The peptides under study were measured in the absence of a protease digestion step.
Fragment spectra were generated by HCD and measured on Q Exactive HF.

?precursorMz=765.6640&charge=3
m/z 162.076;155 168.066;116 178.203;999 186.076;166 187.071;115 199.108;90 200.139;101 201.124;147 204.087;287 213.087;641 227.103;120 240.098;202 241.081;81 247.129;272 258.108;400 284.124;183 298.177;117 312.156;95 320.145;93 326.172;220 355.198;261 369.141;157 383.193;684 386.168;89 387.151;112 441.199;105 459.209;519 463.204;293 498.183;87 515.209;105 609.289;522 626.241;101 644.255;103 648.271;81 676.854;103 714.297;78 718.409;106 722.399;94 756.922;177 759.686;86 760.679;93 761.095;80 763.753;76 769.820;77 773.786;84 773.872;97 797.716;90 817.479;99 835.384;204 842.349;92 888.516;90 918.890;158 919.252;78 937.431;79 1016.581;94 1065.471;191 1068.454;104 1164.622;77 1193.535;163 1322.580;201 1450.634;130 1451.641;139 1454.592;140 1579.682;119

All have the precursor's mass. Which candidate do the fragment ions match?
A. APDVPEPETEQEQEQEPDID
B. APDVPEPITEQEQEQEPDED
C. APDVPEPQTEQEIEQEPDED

A, sequence APDVPEPETEQEQEQEPDID. Matches among the b and y ions: 11 for A, 3 for B and 3 for C.

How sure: confident, 99%
Peak annotations: b(4) 383.193, b(6) 609.289, y(4) 459.209, y(2) 247.129, a(4) 355.198, internal-VPE 326.172, b(8) 835.384, b(12) 1322.580, b(10) 1065.471, b(3) 284.124, b(11) 1193.535, internal-EQE-H2O 369.141, b(13)+i 1451.641, b(13) 1450.634, b(14) 1579.682, internal-EQE 387.151, y(4)-H2O 441.199, internal-EQEQ 515.209, internal-PDV 312.156, internal-QEQ 386.168, internal-PETEQE 714.297